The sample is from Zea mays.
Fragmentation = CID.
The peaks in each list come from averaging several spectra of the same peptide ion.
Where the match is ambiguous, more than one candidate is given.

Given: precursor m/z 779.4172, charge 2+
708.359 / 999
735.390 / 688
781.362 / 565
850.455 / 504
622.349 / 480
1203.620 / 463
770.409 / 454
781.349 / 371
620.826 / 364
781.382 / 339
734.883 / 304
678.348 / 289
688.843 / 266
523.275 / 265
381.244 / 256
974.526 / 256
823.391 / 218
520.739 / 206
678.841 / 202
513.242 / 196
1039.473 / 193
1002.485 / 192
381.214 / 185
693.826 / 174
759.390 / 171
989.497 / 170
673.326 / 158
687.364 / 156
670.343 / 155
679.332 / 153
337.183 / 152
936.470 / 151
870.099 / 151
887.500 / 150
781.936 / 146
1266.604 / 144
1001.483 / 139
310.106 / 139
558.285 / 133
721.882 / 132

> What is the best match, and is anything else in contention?
1. PGLSPAVLDPVGHDLA (prob. 99%)

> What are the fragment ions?
708.359: y7
850.455: b9
622.349: b7
1203.620: y12
770.409: p-H2O^2+
620.826: b13^2+
734.883: b15^2+
678.348: b14^2+
523.275: b6
381.244: PAVL internal
823.391: y8
678.841: b14^2+ iso1
679.332: b14^2+ iso2
337.183: b4-H2O
936.470: y9
310.106: GHD internal
721.882: y15-H2O^2+

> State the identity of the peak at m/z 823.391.
Identity of m/z 823.391: y8 - the last 8 residues (DPVGHDLA), charge 1+.

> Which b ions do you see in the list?
b6, b7, b9, b13, b14 and b15.

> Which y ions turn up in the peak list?
y7, y8, y9 and y12.